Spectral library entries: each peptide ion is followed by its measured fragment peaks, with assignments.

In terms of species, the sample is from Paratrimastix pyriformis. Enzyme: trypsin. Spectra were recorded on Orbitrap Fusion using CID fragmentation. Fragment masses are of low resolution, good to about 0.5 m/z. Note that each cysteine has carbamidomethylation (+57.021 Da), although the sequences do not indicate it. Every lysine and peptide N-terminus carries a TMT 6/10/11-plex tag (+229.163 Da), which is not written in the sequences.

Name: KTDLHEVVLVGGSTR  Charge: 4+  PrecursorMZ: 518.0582
x=185.20 y=2
x=213.26 y=1
x=230.29 y=1
x=288.77 y=3 (y6^2)
x=289.48 y=1
x=345.47 y=5
x=352.07 y=1
x=363.34 y=2
x=376.27 y=2
x=385.58 y=2
x=395.13 y=19 (y8^2)
x=402.28 y=10 (b3^2 or y4-18)
x=402.99 y=3
x=418.78 y=8
x=420.28 y=13 (y4)
x=421.23 y=3 (y4 13C)
x=422.23 y=1
x=423.80 y=2
x=427.44 y=1
x=428.13 y=40 (b7^3)
x=451.65 y=8
x=452.30 y=2
x=459.18 y=3
x=461.09 y=100 (b8^3)
x=462.28 y=3
x=474.20 y=1
x=477.22 y=47 (y5)
x=478.38 y=20 (y5 13C)
x=484.17 y=3
x=486.39 y=3
x=487.30 y=1
x=488.26 y=2
x=489.62 y=11
x=497.54 y=2
x=498.17 y=2
x=498.84 y=70 (b9^3)
x=500.33 y=5
x=501.85 y=2
x=502.76 y=2
x=504.33 y=2
x=505.19 y=2
x=507.18 y=2
x=508.95 y=3 (y10^2)
x=509.59 y=3
x=510.79 y=1
x=512.21 y=1
x=512.96 y=2
x=527.07 y=1
x=527.76 y=3
x=531.92 y=19 (b10^3)
x=532.98 y=1
x=541.07 y=1
x=546.45 y=1
x=550.88 y=26 (b11^3)
x=552.16 y=3
x=569.94 y=4
x=575.77 y=1
x=576.38 y=23 (y6)
x=577.35 y=4
x=578.27 y=2
x=589.31 y=1
x=591.81 y=6 (b6^2)
x=592.70 y=4
x=597.43 y=2
x=604.65 y=7
x=607.28 y=1
x=626.27 y=1
x=634.09 y=6 (y12^2)
x=641.60 y=16 (b7^2)
x=650.93 y=2
x=663.25 y=5
x=689.41 y=13 (y7)
x=691.23 y=34 (b8^2 or y13^2)
x=698.22 y=1
x=699.03 y=1
x=747.75 y=28 (b9^2)
x=749.44 y=1
x=788.45 y=5 (y8)
x=789.70 y=1
x=887.47 y=1
Confidence in the match: 0.99